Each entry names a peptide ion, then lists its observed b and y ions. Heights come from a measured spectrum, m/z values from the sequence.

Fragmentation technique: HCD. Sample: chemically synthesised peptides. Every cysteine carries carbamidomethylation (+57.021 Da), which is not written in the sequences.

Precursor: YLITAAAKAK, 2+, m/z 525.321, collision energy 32
147.1128 32 y1
218.1499 42 y2
277.1547 898 b2
280.1818 7 y6++
330.7056 33 y7++
346.2449 86 y3
387.2476 129 y8++
390.2387 57 b3
417.2820 92 y4
443.7896 61 y9++
488.3191 188 y5
491.2864 33 b4
559.3562 363 y6
562.3235 8 b5
633.3607 6 b6
660.4039 999 y7
773.4880 992 y8
886.5720 95 y9
903.5298 10 b9

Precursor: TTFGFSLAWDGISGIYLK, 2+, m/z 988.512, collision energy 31
147.1128 286 y1
203.1026 89 b2
260.1969 255 y2
407.1925 226 b4
423.2602 483 y3
554.2609 64 b5
593.3657 239 y5
680.3978 643 y6
850.5033 610 y8
965.5302 605 y9
1151.6095 999 y10
1222.6466 842 y11
1335.7307 233 y12
1422.7627 316 y13
1626.8527 72 y15

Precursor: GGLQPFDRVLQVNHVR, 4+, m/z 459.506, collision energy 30
115.0502 54 b2
175.1190 144 y1
206.1268 61 y3++
228.1343 218 b3
263.1483 56 y4++
274.1874 59 y2
312.6824 44 y5++
356.1928 22 b4
374.2281 51 y9+++
376.7117 25 y6++
411.2463 134 y3
412.5704 46 y10+++
461.5932 45 y11+++
493.9442 999 y12+++
521.2793 22 b14+++
525.2892 470 y4
560.8385 283 y9++
618.3520 277 y10++
624.3576 249 y5
691.8862 576 y11++
740.4126 247 y12++
752.4162 111 y6
865.5002 17 y7

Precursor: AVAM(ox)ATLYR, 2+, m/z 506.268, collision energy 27
171.1128 641 b2
175.1190 104 y1
242.1499 226 b3
338.1823 124 y2
385.6969 182 y6++
421.2155 766 y7++
451.2664 144 y3
460.2224 30 b5
470.7497 85 y8++
552.3140 367 y4
561.2701 14 b6
623.3511 886 y5
674.3542 5 b7
770.3865 411 y6
841.4236 999 y7
940.4921 17 y8